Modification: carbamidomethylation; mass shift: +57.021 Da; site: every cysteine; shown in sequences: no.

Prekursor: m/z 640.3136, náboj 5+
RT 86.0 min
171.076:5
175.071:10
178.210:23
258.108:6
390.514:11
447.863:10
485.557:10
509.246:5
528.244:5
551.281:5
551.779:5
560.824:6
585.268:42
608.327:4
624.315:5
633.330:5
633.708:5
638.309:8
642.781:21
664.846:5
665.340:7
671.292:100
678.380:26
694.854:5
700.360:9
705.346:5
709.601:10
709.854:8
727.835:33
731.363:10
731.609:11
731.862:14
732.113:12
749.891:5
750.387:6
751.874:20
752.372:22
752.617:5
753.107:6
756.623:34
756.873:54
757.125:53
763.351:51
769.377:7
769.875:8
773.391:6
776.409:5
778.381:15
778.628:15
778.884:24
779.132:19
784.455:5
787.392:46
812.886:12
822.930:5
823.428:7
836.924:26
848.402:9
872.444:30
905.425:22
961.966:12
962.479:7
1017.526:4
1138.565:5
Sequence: SSTSPDRIFFHLNAVALGDGGHYTCRYR 90%
Elemental formula: C140H209N43O42S
Monoisotopic mass: 3196.5261 Da
Error: +1.7 ppm
Share of listed intensity explained: 56%
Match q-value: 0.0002
Source protein: Alpha-1-B glycoprotein (A1BG, F7FJQ0)
Species: Macaca mulatta
Observed mass: 3196.532 Da
Fragment annotation: 671.292 y11++, 763.351 y13++, 787.392 b14++, 585.268 y9++, 727.835 y12++, 872.444 b16++, 836.924 b15++, 778.884 b14-NH3++, 905.425 y16++, 752.372 b13++ 13C, 642.781 y10++, 751.874 b13++, 778.381 b14-H2O++, 961.966 y17++, 812.886 y14++, 390.514 y9+++, 485.557 y12+++, 447.863 y11+++, 175.071 b2+, 848.402 y15++, 638.309 b11++, 258.108 b3-H2O+, 1138.565 b10+, 694.854 b12++, 528.244 y7++, 776.409 int(PDRIFF)

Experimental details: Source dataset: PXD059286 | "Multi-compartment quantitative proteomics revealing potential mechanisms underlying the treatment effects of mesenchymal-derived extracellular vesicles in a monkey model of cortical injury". Species sampled: Macaca mulatta. Sample details: material: depleted plasma; health: cortical injury of primary motor cortex; time: 14 days after injury (before second infusion). The digestion used trypsin. MS2 spectra: HCD, acquired on Orbitrap Fusion Lumos.